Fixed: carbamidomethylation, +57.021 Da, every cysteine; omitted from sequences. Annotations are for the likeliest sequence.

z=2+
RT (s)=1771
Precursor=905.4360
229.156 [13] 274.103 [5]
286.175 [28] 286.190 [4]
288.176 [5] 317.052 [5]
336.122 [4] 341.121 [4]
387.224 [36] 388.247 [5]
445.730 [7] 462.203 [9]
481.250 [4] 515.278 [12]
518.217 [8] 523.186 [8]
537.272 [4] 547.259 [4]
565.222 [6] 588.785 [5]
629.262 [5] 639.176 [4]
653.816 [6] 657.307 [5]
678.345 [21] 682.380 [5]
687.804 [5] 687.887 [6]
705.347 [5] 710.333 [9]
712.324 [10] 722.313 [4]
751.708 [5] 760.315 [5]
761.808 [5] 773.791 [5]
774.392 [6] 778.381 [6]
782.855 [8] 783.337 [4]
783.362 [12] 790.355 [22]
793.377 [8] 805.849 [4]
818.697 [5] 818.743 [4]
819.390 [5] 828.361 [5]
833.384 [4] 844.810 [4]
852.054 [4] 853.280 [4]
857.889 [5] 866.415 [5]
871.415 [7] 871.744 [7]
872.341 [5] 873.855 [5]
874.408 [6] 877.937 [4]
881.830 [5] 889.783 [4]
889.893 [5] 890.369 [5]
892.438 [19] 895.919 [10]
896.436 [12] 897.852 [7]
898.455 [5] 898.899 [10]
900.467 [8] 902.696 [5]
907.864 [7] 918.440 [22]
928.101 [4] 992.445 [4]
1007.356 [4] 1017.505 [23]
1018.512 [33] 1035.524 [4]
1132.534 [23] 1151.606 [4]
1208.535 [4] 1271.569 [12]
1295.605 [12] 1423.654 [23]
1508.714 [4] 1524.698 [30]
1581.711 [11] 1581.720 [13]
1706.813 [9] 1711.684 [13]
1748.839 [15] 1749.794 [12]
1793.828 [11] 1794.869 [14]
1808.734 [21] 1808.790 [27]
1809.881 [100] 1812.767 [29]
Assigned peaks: 229.16 (y2 +PI) | 286.18 (y3 +G) | 387.22 (y4 +T) | 515.28 (y5 +Q) | 678.35 (y6 +Y) | 793.38 (y7 +D) | 892.44 (y8 +V) | 918.44 (b8) | 1017.51 (b9 +V) | 1132.53 (b10 +D) | 1295.61 (b11 +Y) | 1423.65 (b12 +Q) | 712.32 (b12++) | 1524.70 (b13 +T) | 1581.72 (b14 +G) | 782.86 (b14-NH3++) | 896.44 (prec-H2O++) | 1809.88 (prec) | 783.36 (b14-NH3++ M+1)
Interpretation: YVDRNGNVVDYQTGPI
Estimated confidence: very strong, 99%
Chemical formula: C79H120N22O27
Mass error: -6.6 ppm
Bonds covered: 7 of 15
Species: Escherichia coli

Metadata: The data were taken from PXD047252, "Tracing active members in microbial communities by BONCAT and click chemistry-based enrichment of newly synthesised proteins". The study covers Saccharomyces cerevisiae and Escherichia coli str. K-12 substr. W3110. Peptides were generated by digestion with trypsin. MS/MS acquired on Bruker Daltonics timsTOF series.